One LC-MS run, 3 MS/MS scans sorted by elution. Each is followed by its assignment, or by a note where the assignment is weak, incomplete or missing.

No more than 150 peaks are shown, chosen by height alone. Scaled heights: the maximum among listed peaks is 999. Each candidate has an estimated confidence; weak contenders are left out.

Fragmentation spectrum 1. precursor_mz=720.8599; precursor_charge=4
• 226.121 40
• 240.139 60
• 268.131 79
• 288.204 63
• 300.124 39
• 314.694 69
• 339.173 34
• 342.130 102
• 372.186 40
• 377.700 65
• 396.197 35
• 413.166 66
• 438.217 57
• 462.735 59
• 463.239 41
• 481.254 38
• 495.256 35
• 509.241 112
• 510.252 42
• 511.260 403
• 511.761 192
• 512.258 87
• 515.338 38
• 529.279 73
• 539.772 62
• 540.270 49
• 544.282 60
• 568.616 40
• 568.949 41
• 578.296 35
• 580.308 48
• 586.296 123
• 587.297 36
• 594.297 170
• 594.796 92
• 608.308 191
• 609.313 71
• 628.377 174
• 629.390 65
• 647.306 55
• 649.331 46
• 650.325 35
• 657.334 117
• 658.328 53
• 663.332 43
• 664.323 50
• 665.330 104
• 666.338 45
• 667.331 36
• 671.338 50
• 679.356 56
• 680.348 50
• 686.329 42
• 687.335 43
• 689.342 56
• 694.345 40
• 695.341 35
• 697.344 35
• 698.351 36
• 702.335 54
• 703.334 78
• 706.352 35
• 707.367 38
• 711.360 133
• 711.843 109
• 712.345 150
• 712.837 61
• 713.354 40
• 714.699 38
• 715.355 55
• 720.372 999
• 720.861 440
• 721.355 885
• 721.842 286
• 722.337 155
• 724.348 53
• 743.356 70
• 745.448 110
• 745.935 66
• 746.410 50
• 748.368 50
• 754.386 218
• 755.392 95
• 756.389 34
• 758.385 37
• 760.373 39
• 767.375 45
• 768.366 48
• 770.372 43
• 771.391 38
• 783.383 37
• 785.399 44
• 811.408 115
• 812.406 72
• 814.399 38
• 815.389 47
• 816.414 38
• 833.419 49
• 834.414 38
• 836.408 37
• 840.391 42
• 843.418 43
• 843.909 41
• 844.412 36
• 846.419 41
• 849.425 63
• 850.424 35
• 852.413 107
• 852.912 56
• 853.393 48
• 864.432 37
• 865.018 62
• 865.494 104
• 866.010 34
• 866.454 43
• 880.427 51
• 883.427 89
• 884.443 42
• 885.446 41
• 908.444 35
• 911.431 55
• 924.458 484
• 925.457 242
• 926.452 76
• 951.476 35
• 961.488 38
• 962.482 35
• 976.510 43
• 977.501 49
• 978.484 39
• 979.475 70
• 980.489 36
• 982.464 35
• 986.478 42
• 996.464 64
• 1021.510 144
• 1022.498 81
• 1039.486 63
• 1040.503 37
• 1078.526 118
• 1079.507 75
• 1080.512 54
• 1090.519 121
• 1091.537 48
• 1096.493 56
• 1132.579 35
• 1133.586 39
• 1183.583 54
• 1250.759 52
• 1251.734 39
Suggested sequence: unidentified

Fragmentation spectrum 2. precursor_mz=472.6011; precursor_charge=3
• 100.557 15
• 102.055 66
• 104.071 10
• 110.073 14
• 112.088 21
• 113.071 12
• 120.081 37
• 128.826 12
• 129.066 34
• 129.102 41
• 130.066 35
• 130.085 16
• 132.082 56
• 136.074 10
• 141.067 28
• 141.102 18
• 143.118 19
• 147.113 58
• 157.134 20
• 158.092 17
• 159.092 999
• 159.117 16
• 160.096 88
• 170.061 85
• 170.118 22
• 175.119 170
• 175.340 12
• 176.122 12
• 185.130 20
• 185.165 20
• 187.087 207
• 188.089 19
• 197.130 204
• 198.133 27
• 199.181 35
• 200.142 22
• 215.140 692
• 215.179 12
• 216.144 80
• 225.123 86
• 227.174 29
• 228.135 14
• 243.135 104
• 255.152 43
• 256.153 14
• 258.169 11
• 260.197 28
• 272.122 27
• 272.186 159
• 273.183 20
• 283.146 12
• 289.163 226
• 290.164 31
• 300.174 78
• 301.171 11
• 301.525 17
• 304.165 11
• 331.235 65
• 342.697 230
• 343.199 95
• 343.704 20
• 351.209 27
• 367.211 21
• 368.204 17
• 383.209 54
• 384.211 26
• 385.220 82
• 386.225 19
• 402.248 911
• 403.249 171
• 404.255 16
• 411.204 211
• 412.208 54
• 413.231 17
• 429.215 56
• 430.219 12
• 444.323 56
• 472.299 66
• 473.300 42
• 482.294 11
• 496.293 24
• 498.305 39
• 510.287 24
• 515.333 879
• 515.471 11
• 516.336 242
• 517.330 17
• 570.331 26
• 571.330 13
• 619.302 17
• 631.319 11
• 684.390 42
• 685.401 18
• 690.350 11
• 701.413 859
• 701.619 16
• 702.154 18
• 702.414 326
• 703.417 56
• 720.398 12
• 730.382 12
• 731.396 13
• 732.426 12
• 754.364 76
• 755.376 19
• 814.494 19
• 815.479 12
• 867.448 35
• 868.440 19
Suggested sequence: TRKEEAWLLNR
P(correct): 0.80
Close rivals: something unlisted 0.20
Peak annotations: 102.06 is Imm-E; 112.09 is Imm-R-NH3; 158.09 is y1-NH3; 159.09 is Imm-W; 160.10 is Imm-W 13C; 175.12 is y1; 176.12 is y1 13C; 200.14 is int. LN-CO; 228.14 is int. LN; 258.17 is y4 2+; 289.16 is y2; 290.16 is y2 13C; 300.17 is int. WL; 342.70 is y5-NH3 2+; 343.20 is y5-NH3 2+ 13C; 343.70 is y5-NH3 2+ 13C2; 351.21 is y5 2+; 385.22 is y3-NH3; 386.23 is y3-NH3 13C; 402.25 is y3; 403.25 is y3 13C; 404.26 is y3 13C2; 498.31 is y4-NH3; 515.33 is y4; 516.34 is y4 13C; 684.39 is y5-NH3; 701.41 is y5; 702.41 is y5 13C; 703.42 is y5 13C2

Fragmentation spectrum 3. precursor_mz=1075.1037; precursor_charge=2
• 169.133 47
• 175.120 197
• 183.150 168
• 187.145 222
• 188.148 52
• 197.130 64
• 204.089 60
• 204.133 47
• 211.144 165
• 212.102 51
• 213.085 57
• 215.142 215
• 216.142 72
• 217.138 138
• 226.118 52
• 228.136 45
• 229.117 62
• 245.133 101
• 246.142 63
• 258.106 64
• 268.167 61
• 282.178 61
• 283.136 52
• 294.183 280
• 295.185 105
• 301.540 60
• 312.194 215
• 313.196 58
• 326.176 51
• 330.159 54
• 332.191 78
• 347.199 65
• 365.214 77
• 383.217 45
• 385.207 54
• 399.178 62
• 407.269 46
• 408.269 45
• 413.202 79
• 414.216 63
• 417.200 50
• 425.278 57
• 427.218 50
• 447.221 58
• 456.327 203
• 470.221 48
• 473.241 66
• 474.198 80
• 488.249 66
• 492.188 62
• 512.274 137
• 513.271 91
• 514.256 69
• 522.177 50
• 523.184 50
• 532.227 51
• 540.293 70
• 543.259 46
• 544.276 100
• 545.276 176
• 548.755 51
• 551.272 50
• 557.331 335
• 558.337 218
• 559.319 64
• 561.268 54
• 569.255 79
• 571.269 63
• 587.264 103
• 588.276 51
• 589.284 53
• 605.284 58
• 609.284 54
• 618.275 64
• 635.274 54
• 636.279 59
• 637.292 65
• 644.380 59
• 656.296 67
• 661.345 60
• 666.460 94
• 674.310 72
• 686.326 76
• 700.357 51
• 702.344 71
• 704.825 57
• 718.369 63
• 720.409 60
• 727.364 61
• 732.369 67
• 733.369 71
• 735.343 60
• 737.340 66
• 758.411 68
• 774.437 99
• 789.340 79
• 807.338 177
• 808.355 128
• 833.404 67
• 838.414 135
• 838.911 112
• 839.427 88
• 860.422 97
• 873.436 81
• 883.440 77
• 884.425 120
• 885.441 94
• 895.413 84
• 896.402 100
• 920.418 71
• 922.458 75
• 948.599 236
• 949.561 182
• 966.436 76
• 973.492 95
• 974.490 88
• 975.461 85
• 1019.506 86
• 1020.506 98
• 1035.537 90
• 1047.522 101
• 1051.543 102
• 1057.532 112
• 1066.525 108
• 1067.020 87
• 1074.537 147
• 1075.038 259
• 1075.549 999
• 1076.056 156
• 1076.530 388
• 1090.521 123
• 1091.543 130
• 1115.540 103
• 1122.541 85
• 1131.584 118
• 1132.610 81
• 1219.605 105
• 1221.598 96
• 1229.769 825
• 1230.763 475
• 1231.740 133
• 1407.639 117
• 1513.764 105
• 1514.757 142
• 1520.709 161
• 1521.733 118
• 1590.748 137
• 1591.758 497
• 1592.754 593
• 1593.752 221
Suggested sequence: TSSTDLSDIPALPANPIPVIK
P(correct): 0.65
Close rivals: something unlisted 0.35
Peak annotations: 258.11 is b3-H2O; 456.33 is y4; 492.19 is b5; 587.26 is b6-H2O; 605.28 is b6; 666.46 is y6; 674.31 is b7-H2O; 789.34 is b8-H2O; 807.34 is b8; 920.42 is b9; 948.60 is y9; 1229.77 is y12; 1230.76 is y12 13C

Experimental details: The biological source of the sample is Homo sapiens. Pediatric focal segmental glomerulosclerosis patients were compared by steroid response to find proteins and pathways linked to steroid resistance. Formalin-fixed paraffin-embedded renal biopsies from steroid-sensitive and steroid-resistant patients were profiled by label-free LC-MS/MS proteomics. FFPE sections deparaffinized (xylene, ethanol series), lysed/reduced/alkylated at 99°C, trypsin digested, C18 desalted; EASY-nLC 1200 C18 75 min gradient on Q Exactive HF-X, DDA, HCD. enzyme=trypsin. MS/MS fragmentation: HCD.